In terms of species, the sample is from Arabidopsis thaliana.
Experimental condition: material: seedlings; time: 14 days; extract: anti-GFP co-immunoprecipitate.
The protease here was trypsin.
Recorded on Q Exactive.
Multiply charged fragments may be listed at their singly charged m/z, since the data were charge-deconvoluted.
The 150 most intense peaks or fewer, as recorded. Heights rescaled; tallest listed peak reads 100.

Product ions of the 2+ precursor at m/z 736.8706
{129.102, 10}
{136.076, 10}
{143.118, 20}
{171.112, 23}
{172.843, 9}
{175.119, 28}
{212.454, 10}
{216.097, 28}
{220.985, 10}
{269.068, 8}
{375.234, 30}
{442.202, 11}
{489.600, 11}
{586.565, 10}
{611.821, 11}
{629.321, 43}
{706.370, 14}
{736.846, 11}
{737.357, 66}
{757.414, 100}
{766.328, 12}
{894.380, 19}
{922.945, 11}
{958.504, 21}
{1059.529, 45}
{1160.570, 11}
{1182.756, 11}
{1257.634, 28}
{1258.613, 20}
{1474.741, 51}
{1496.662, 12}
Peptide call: TNPTTSNPE[Carbamidomethyl]VSIR - moderate
Ions assigned: 175.12 = y1+ +R, 375.23 = y3+ +SI, 757.41 = y6+ +PE[Carbamidomethyl]V, 958.50 = y8+ +SN, 1059.53 = y9+ +T, 1160.57 = y10+ +T, 1257.63 = y11+ +P, 629.32 = y11++, 216.10 = b2+ +TN